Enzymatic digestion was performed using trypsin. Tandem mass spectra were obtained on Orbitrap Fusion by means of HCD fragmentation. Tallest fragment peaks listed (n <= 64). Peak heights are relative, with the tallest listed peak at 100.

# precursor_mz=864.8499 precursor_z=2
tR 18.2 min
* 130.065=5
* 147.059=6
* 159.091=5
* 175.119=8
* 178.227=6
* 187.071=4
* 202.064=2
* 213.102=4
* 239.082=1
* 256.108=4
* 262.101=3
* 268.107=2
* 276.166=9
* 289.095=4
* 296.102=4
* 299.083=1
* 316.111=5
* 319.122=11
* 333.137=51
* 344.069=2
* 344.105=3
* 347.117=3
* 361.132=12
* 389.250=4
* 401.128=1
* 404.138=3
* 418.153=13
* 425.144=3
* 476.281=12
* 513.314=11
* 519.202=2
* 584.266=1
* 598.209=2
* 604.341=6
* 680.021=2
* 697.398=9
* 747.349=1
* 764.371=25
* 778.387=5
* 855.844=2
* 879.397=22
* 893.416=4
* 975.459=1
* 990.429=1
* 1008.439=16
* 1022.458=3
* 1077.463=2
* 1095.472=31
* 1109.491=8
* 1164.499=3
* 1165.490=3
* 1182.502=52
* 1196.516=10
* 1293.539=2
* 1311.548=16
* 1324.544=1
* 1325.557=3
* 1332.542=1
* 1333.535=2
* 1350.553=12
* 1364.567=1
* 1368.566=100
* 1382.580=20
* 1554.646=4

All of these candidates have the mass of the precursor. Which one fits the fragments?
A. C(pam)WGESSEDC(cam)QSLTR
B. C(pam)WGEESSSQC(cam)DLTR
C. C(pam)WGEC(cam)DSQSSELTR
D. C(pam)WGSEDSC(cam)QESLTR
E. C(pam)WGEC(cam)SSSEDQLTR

Answer: A, C(pam)WGESSEDC(cam)QSLTR. Ion matches (b and y): 15 for A, 10 for B, 10 for C, 11 for D and 10 for E.

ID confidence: 90%
Fragment annotation: 147.059: a1, 159.091: Imm-W, 175.119: y1, 187.071: internal-GE, 276.166: y2, 289.095: internal-C(cam)Q, 333.137: a2, 361.132: b2, 389.250: y3, 418.153: b3, 476.281: y4, 604.341: y5, 747.349: y6-NH3, 764.371: y6, 855.844: precursor-H2O²⁺, 879.397: y7, 990.429: y8-H2O, 1008.439: y8, 1077.463: y9-H2O, 1095.472: y9, 1164.499: y10-H2O, 1182.502: y10, 1293.539: y11-H2O, 1311.548: y11, 1350.553: y12-H2O, 1368.566: y12, 1554.646: y13